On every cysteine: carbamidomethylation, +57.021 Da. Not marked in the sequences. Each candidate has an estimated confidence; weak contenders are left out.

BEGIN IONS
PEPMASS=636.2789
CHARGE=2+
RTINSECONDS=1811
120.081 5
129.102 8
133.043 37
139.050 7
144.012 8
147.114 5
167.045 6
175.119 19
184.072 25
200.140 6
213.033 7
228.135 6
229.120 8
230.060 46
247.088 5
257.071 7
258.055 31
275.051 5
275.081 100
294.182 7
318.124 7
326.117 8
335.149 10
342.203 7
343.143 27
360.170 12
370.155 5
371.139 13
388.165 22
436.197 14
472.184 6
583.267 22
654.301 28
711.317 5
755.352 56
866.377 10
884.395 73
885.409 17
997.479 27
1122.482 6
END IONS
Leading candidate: CNIETAFTCR, high
Mods: only the fixed ones | Calculated mass: 1270.5434 Da | Error: -0.2 ppm | Backbone bonds with an ion: 8 of 9 | Protein match: Plasminogen (LOC106571394, A0A1S3MAB2) | Protein's organism: Salmo salar | Precursor neutral mass: 1270.543 Da | Order not shown by the fragments: C1-N2
Marked peaks: 175.119: y1, 335.149: y2, 436.197: y3, 583.267: y4, 654.301: y5, 755.352: y6, 884.395: y7, 997.479: y8, 275.081: b2, 388.165: b3, 318.124: y2-NH3, 866.377: y7-H2O, 257.071: b2-H2O, 258.055: b2-NH3, 370.155: b3-H2O, 371.139: b3-NH3, 133.043: a1, 247.088: a2, 360.170: a3, 200.140: NI-CO internal, 228.135: NI internal, 120.081: F immonium

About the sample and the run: Species sampled: Salmo salar. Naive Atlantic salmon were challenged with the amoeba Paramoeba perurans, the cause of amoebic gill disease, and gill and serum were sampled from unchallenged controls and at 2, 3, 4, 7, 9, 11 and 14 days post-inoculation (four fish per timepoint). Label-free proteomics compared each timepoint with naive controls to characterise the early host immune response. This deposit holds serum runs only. Experimental condition: material: blood serum. Digestion: trypsin. The measurements used Q Exactive as the mass spectrometer and HCD for fragmentation.